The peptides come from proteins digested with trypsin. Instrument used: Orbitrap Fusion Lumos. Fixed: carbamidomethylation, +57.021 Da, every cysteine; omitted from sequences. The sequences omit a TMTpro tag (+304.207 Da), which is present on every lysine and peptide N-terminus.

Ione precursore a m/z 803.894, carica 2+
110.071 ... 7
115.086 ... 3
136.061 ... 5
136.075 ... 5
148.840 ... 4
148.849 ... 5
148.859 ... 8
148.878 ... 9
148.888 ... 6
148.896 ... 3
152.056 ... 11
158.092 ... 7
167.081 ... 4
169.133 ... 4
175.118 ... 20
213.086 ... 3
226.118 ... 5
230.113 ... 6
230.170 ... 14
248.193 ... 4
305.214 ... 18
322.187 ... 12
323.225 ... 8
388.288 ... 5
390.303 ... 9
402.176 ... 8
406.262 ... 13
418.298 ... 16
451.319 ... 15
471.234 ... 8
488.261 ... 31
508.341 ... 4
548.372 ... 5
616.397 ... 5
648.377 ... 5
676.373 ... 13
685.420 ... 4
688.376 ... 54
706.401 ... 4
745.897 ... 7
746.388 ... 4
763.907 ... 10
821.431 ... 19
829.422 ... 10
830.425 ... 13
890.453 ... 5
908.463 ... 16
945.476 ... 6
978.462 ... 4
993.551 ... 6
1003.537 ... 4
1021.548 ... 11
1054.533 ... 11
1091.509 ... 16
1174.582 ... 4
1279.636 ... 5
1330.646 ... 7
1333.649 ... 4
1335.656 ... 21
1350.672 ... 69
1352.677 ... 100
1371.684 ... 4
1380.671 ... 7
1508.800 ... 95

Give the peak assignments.
175.118,y1
322.187,y2
418.298,b1
706.401,b4
821.431,b5
908.463,b6
1021.548,b7
158.092,y1-NH3
488.261,y4-H3PO4
688.376,y6-H3PO4
1091.509,y10-H3PO4
890.453,b6-H2O
1003.537,b7-H2O
390.303,a1
993.551,a7
305.214,cleaved tag

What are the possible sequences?
ISSNDSLPS[Phospho]FR
Confidence: 99%